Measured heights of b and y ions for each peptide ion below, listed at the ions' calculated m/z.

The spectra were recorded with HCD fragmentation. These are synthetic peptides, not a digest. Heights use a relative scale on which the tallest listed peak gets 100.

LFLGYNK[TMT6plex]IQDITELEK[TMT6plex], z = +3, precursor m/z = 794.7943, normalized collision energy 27
* 505.318;100.0 y2+
* 848.493;100.0 y5+
* 261.160;80.0 b2+
* 376.276;80.0 y1+
* 618.402;80.0 y3+
* 747.445;60.0 y4+
* 711.403;40.0 b10++
* 895.027;40.0 y11++
* 1005.070;40.0 y13++
* 1076.604;40.0 y7+
* 533.318;20.0 b7++
* 767.945;20.0 b11++
* 1061.612;20.0 y14++

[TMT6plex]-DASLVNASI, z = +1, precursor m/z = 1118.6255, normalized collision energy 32
* 616.350;100.0 b4+
* 715.419;74.0 b5+
* 503.266;64.0 b3+
* 829.462;61.0 b6+
* 900.499;38.0 b7+
* 416.234;24.0 b2+
* 345.197;23.0 b1+
* 987.531;15.0 b8+
* 219.134;1.0 y2+

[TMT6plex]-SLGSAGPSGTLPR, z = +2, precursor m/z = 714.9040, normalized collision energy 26
* 317.202;100.0 b1+
* 999.522;100.0 y11+
* 430.286;80.2 b2+
* 1157.636;76.8 b11+
* 784.431;66.3 y8+
* 1112.606;65.1 y12+
* 645.377;57.0 b5+
* 702.398;54.6 b6+
* 272.172;52.3 y2+
* 574.340;50.0 b4+
* 1044.552;48.8 b10+
* 855.468;37.2 y9+
* 487.308;36.0 b3+
* 727.410;34.9 y7+
* 942.500;27.9 y10+
* 175.119;25.6 y1+
* 943.505;22.1 b9+
* 886.483;16.3 b8+
* 543.325;11.6 y5+
* 1254.689;11.6 b12+
* 486.303;7.0 y4+

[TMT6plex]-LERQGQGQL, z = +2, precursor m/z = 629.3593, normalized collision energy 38
* 563.812;100.0 b8++
* 472.297;45.0 b2+
* 499.783;38.0 b7++
* 343.254;30.0 b1+
* 471.272;27.0 b6++
* 786.422;21.0 y7+
* 628.398;20.0 b3+
* 915.464;20.0 y8+
* 407.243;19.0 b5++
* 378.732;18.0 b4++
* 260.160;9.0 y2+
* 813.478;9.0 b5+
* 132.102;8.0 y1+
* 941.537;8.0 b6+
* 998.558;8.0 b7+
* 317.182;6.0 y3+
* 756.457;3.0 b4+
* 445.241;2.0 y4+
* 502.262;2.0 y5+
* 1126.617;2.0 b8+

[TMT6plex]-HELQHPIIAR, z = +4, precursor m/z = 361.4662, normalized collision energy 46
* 367.229;100.0 b1+
* 175.119;98.0 y1+
* 496.272;92.0 b2+
* 359.240;50.0 y3+
* 472.324;35.0 y4+
* 246.156;26.0 y2+
* 609.356;19.0 b3+
* 569.377;18.0 y5+
* 184.118;17.0 b1++
* 248.639;10.0 b2++
* 737.414;6.0 b4+
* 305.182;3.0 b3++
* 285.192;1.0 y5++

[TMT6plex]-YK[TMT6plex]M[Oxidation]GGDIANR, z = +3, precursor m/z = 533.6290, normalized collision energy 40
* 473.283;100.0 y4+
* 175.119;69.2 y1+
* 563.802;38.5 b6++
* 702.353;19.2 y7+
* 375.749;17.3 b2++
* 393.234;15.4 b1+
* 506.289;13.5 b5++
* 620.344;9.6 b7++
* 289.162;7.7 y2+
* 360.199;7.7 y3+
* 645.331;7.7 y6+
* 655.863;5.8 b8++
* 449.267;3.8 b3++
* 712.884;3.8 b9++

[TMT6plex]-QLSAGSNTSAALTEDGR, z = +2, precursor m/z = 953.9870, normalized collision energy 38
* 232.140;100.0 y2+
* 358.229;76.0 b1+
* 471.313;28.0 b2+
* 558.345;28.0 b3+
* 1436.661;22.0 y15+
* 1549.745;16.0 y16+
* 347.167;15.0 y3+
* 1278.592;15.0 y13+
* 629.382;14.0 b4+
* 175.119;11.0 y1+
* 1146.595;11.0 b10+
* 1217.632;11.0 b11+
* 1349.629;11.0 y14+
* 887.478;10.0 b7+
* 686.403;9.0 b5+
* 577.258;8.0 y5+
* 773.435;8.0 b6+
* 919.448;8.0 y9+
* 1075.558;8.0 b9+
* 761.379;7.0 y7+
* 690.342;6.0 y6+
* 832.416;6.0 y8+
* 988.526;6.0 b8+
* 1020.496;5.0 y10+
* 1134.539;5.0 y11+
* 1221.571;5.0 y12+
* 1675.834;5.0 b15+
* 476.210;4.0 y4+
* 1330.716;3.0 b12+
* 1560.807;1.0 b14+

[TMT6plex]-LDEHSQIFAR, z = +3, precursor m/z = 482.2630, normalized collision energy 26
* 458.281;100.0 b2+
* 362.695;64.0 b4++
* 587.324;59.0 b3+
* 721.399;59.0 y6+
* 494.254;47.0 y8++
* 506.309;43.0 y4+
* 406.211;38.0 b5++
* 470.240;38.0 b6++
* 634.367;34.0 y5+
* 393.224;32.0 y3+
* 429.733;15.0 y7++
* 175.119;14.0 y1+
* 526.782;14.0 b7++
* 724.383;9.0 b4+
* 246.156;6.0 y2+
* 600.317;5.0 b8++
* 635.835;5.0 b9++
* 361.203;4.0 y6++
* 343.254;2.0 b1+
* 551.767;2.0 y9++
* 811.415;2.0 b5+

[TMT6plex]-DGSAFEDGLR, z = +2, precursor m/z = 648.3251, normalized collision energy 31
* 951.426;100.0 b7+
* 345.224;96.0 y3+
* 836.399;23.0 b6+
* 175.119;20.0 y1+
* 460.251;20.0 y4+
* 707.356;12.0 b5+
* 1008.447;12.0 b8+
* 1121.531;8.0 b9+
* 560.288;7.0 b4+
* 489.251;6.0 b3+
* 288.203;2.0 y2+
* 807.400;2.0 y7+

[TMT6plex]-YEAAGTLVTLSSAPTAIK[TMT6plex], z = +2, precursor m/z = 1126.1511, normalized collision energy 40
* 376.276;100.0 y1+
* 758.497;93.0 y5+
* 522.276;75.0 b2+
* 822.419;67.0 b6+
* 935.504;58.0 b7+
* 593.313;55.0 b3+
* 721.372;48.0 b5+
* 664.350;46.0 b4+
* 1034.572;40.0 b8+
* 393.234;35.0 b1+
* 489.360;30.0 y2+
* 560.397;24.0 y3+
* 1135.620;22.0 b9+
* 1003.599;21.0 y8+
* 829.534;18.0 y6+
* 1217.730;14.0 y10+
* 916.567;12.0 y7+
* 1116.683;7.0 y9+
* 1248.704;6.0 b10+
* 1422.768;5.0 b12+

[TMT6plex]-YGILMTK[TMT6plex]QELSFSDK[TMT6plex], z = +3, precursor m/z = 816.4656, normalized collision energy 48
* 450.255;100.0 b2+
* 376.276;83.0 y1+
* 563.339;61.0 b3+
* 393.234;52.0 b1+
* 676.423;36.0 b4+
* 578.335;13.0 y3+
* 807.464;12.0 b5+
* 491.303;11.0 y2+
* 812.435;9.0 y5+
* 925.519;9.0 y6+
* 725.403;6.0 y4+
* 908.511;6.0 b6+
* 697.418;3.0 b8++
* 761.939;3.0 b9++
* 633.388;2.0 b7++
* 1054.562;2.0 y7+
* 363.205;1.0 y4++

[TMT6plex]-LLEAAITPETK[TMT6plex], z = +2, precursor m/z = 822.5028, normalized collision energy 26
* 703.419;100.0 y4+
* 804.466;78.0 y5+
* 840.539;66.0 b6+
* 941.587;63.0 b7+
* 727.455;55.0 b5+
* 585.381;48.0 b3+
* 343.254;40.0 b1+
* 656.418;37.0 b4+
* 1059.625;34.0 y8+
* 917.551;33.0 y6+
* 456.338;32.0 b2+
* 988.588;29.0 y7+
* 477.323;26.0 y2+
* 1188.667;23.0 y9+
* 1301.751;22.0 y10+
* 376.276;15.0 y1+
* 1167.682;10.0 b9+
* 1268.730;3.0 b10+
* 606.366;2.0 y3+

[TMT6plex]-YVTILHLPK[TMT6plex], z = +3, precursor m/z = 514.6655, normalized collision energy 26
* 473.328;100.0 y2+
* 478.792;82.0 b6++
* 535.334;44.0 b7++
* 819.518;33.0 b5+
* 586.413;14.0 y3+
* 706.434;10.0 b4+
* 362.239;7.0 y4++
* 723.471;4.0 y4+
* 376.276;3.0 y1+
* 237.168;2.0 y2++
* 293.710;2.0 y3++
* 593.350;2.0 b3+
* 956.577;2.0 b6+